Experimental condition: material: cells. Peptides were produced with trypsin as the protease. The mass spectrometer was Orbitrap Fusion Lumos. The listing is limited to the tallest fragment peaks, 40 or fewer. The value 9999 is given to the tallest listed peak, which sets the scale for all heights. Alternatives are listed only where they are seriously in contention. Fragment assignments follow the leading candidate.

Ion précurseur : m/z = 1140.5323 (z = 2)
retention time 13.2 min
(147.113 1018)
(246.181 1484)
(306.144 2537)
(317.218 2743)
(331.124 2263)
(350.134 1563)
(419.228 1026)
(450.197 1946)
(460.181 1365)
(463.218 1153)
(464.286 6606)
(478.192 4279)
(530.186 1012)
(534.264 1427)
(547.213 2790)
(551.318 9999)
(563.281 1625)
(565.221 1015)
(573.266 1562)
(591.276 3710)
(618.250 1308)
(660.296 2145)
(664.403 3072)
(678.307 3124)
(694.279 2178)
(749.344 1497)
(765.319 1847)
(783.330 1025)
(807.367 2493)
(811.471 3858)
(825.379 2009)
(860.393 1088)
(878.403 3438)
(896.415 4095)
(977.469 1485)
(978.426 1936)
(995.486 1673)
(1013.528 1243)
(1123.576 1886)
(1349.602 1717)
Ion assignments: [(534.264, "y5"), (978.426, "y8 +WEE"), (1349.602, "y12")]
Matches:
* VMSSIGNELANSVWEESSQGR (prob. 60%)